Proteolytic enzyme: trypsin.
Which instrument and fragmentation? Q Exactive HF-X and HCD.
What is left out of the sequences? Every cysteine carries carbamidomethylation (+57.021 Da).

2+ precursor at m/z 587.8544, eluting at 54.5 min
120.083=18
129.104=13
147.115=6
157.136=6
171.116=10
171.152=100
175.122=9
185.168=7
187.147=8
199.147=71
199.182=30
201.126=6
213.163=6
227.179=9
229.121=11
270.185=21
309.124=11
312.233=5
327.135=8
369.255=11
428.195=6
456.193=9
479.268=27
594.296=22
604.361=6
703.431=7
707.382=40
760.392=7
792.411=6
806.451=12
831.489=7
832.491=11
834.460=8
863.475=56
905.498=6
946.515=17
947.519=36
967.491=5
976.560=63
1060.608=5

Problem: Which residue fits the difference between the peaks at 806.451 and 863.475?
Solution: The gap is 57.024, which matches glycine (G), residue mass 57.021.

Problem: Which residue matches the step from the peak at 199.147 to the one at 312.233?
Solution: Here the gap is 113.086, a match for leucine or isoleucine (L/I) with its residue mass of 113.084.

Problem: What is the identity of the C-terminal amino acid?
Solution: The residue is lysine (K).

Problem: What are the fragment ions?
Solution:
* 147.12 = y1+ +K
* 479.27 = y5+
* 594.30 = y6+ +D
* 707.38 = y7+ +L
* 806.45 = y8+ +V
* 863.48 = y9+ +G
* 976.56 = y10+ +L
* 199.15 = b2+ +VV
* 312.23 = b3+ +L
* 369.26 = b4+ +G
* 129.10 = y1-H2O+
* 201.13 = y2-NH3+
* 171.15 = a2+
* 171.12 = int LG
* 185.17 = int VL-CO
* 213.16 = int VL
* 229.12 = int LD
* 270.19 = int VLG
* 120.08 = imm(F)

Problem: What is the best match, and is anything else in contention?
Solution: VVLGVLDGGFAK
Confidence: very high, 99%

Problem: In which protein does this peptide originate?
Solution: K-turn RNA binding protein (rulQ, A0A1D2KQW7, Brochothrix thermosphacta), residues 83 to 94.

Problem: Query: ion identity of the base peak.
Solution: The peak at m/z 171.152 is a2+: the first 2 residues (VV), charge 1+, minus CO.